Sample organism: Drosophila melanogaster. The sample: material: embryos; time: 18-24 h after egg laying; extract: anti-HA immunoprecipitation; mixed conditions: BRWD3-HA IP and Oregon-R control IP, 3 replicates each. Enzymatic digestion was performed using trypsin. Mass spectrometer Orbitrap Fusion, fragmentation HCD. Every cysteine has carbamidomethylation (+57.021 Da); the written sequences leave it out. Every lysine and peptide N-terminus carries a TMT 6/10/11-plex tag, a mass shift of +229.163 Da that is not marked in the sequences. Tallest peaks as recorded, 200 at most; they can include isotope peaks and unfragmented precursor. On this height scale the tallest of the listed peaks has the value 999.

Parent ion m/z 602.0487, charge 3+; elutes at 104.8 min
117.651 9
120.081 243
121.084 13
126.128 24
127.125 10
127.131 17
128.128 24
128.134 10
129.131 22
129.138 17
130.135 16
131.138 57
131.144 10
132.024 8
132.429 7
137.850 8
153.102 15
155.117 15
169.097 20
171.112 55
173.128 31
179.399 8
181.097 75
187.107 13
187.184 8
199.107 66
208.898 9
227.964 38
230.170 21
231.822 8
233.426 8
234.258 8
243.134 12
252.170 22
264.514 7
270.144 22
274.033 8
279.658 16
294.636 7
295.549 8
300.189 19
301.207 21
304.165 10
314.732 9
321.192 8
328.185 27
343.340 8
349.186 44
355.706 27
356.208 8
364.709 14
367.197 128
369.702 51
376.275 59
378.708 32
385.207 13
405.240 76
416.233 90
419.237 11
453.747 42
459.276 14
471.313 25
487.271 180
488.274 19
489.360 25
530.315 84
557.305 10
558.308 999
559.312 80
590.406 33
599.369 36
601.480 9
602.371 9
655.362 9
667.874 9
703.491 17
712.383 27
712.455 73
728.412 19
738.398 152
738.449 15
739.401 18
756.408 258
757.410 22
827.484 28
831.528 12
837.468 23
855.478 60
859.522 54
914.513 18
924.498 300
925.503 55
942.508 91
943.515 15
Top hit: LQQLFIELTLK
Posterior probability: 90%
Runners-up: none in contention
Molecular formula: C80[13C]8H148N16[15N]2O21
Mass error: -1.8 ppm
Share of listed intensity explained: 18%
Neutral mass: 1803.124 Da
Residues the ladder does not order: L1-Q2, I6-E7
Assigned peaks: 376.28 y1 +K, 489.36 y2 +L, 590.41 y3 +T, 703.49 y4 +L, 471.31 b2 +LQ, 599.37 b3 +Q, 712.46 b4 +L, 859.52 b5 +F, 831.53 a5, 120.08 imm F, 230.17 cleaved tag, 126.13 reporter, 127.13 reporter, 127.13 reporter, 128.13 reporter, 128.13 reporter, 129.13 reporter, 129.14 reporter, 130.14 reporter, 131.14 reporter, 131.14 reporter, 121.08 imm F isotope